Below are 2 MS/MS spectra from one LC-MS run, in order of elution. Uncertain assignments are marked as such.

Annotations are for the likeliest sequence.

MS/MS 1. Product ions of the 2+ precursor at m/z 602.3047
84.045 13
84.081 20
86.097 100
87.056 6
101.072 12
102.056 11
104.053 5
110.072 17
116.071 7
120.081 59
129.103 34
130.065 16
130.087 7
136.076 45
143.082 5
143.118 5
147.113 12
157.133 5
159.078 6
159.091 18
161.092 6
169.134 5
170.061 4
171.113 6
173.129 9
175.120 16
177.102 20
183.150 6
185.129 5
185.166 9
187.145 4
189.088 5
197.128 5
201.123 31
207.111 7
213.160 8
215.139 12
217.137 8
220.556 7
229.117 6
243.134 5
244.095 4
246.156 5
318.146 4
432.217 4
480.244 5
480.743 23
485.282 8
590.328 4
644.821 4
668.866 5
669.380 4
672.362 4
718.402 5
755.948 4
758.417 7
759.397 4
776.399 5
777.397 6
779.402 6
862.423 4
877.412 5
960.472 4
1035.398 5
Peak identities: nothing assigned
Possible sequences: unknown
Precursor neutral mass: 1202.595 Da

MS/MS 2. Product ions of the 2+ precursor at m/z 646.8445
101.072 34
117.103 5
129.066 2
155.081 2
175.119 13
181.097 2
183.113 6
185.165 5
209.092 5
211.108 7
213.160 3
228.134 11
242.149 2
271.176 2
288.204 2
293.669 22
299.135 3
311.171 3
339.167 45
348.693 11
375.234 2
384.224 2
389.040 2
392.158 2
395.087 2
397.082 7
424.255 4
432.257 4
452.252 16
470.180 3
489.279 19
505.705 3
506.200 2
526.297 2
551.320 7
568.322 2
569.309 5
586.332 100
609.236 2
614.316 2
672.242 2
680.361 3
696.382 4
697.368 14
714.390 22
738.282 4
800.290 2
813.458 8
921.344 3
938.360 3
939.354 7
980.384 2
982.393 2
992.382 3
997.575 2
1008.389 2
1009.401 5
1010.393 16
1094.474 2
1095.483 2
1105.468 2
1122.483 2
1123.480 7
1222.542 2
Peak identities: nothing assigned
Possible sequences: unassigned
Precursor neutral mass: 1291.674 Da

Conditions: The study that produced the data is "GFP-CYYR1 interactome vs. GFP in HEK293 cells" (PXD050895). The specimen is from Homo sapiens. The study asks which proteins interact with the previously uncharacterised protein CYYR1. HEK293 cells were transfected with GFP-CYYR1 or GFP alone, and lysates were purified on GFP-Trap resin and compared by label-free quantitative proteomics, with five biological replicates per condition. Conditions of this sample: strain: HEK293; material: cell lysate; extract: GFP-Trap affinity pull-down. The protease here was trypsin. Setup: Q Exactive HF-X, HCD.